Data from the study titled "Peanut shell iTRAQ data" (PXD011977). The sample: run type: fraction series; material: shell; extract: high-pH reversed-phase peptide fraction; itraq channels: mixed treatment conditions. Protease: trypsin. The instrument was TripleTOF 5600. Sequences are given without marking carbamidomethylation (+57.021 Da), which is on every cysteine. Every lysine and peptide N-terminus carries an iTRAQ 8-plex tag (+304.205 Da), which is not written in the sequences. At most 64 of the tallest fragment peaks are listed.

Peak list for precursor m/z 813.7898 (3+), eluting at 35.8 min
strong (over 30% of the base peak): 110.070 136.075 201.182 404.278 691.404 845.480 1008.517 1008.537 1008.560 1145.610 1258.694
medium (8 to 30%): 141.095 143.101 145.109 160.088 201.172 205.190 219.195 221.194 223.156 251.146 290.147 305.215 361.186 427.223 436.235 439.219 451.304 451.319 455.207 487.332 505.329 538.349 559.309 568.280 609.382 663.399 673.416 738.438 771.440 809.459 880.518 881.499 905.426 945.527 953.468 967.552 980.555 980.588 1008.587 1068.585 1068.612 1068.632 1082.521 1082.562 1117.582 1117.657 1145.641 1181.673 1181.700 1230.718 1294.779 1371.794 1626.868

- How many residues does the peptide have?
  The peptide has 17 residues.

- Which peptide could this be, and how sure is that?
  * VTWPGYHIITSAAEASK (confidence 0.99)

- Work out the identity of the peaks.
  451.32  y1
538.35  y2
609.38  y3
738.44  y4
809.46  y5
880.52  y6
967.55  y7
1068.59  y8
1181.67  y9
404.28  b1
505.33  b2
691.40  b3
845.48  b5
1008.54  b6
1145.61  b7
1258.69  b8
1371.79  b9
980.56  a6
455.21  int(PGYH)
110.07  imm(H)
136.08  imm(Y)
305.22  cleaved tag

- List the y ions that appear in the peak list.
  y1, y2, y3, y4, y5, y6, y7, y8 and y9.

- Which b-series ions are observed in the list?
  b1, b2, b3, b5, b6, b7, b8 and b9.

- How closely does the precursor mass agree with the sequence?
  Referenced to the computed m/z of 813.7879, the error is +2.3 ppm.

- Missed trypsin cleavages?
  Missed sites: 0.